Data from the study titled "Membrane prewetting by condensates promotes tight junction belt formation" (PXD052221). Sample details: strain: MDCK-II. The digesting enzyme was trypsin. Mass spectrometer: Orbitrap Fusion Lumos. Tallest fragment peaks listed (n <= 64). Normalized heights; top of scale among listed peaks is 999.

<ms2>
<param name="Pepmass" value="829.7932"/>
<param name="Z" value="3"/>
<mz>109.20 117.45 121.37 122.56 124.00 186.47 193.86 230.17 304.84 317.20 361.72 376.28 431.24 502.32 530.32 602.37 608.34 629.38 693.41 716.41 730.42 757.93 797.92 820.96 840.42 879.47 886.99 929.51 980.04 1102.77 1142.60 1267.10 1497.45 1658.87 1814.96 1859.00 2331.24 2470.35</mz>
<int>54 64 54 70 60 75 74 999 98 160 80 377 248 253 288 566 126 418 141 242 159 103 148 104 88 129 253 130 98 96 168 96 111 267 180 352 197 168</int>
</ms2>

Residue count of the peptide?
The peptide is 17 residues long.

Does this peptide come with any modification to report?
Yes, report a TMT 6/10/11-plex tag on the N-terminus, a TMT 6/10/11-plex tag on K8 and a TMT 6/10/11-plex tag on K17.

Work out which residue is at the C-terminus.
Lysine, symbol K.

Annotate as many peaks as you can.
376.28: y1+, 602.37: y3+, 730.42: y5+, 1859.00: y13+, 317.20: b1+, 431.24: b2+, 530.32: b3+, 629.38: b4+, 716.41: b5+, 693.41: b9++, 757.93: b10++, 879.47: b12++, 1814.96: b13+, 502.32: a3+, 230.17: intact tag

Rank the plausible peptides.
[TMT6plex]-SNVVSPTK[TMT6plex]NEENGAPEK[TMT6plex] (confident)